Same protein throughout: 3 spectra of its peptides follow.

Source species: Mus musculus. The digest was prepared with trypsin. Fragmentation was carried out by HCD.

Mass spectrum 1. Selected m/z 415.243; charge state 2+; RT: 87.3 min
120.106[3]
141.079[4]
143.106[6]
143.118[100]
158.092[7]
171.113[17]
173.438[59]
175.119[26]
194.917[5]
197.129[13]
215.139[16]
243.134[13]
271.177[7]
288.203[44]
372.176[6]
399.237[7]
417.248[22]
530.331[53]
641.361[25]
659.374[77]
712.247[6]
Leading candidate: GLELELR, probability 99%
Identified fragments:
- 143.12: a2
- 158.09: y1-NH3
- 171.11: b2
- 175.12: y1
- 215.14: int LE-CO
- 243.13: int LE
- 271.18: y2-NH3
- 288.20: y2
- 372.18: int ELE
- 399.24: y3-H2O
- 417.25: y3
- 530.33: y4
- 641.36: y5-H2O
- 659.37: y5

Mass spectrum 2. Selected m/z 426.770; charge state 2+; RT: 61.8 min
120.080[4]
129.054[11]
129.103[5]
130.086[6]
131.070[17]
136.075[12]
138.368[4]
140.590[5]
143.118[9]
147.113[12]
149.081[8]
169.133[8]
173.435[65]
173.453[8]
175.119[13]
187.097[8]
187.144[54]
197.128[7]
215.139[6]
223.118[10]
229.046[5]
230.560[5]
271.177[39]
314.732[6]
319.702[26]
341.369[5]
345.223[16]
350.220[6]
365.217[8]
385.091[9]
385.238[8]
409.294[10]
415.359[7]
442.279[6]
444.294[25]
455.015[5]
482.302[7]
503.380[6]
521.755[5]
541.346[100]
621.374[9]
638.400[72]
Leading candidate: TLPPVAVR, probability 99%
Identified fragments:
- 175.12: y1
- 187.14: a2
- 197.13: b2-H2O
- 215.14: b2
- 271.18: y5^2
- 319.70: y6^2
- 345.22: y3
- 365.22: int PPVA
- 444.29: y4
- 541.35: y5
- 621.37: y6-NH3
- 638.40: y6

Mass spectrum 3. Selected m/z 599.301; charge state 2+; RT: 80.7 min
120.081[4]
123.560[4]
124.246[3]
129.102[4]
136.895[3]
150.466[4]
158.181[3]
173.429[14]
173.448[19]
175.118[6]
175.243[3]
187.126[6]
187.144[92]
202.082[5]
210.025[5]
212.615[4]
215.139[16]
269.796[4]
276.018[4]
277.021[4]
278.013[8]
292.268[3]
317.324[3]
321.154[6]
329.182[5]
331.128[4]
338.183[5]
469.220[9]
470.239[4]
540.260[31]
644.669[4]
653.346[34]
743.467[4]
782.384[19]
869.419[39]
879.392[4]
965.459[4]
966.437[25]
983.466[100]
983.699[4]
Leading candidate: TLNSELAMYR, probability 99%
Identified fragments:
- 175.12: y1
- 187.14: a2
- 202.08: int NS
- 215.14: b2
- 321.15: y2-NH3
- 329.18: b3
- 331.13: int NSE
- 338.18: y2
- 469.22: y3
- 540.26: y4
- 653.35: y5
- 782.38: y6
- 869.42: y7
- 965.46: y8-H2O
- 966.44: y8-NH3
- 983.47: y8

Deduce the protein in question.
Centrosomal protein CCDC61 (Ccdc61, Q3UJV1).

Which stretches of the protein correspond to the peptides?
GLELELR (223-229), TLNSELAMYR (269-278), TLPPVAVR (283-290).

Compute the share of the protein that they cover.
25/511 residues (5%).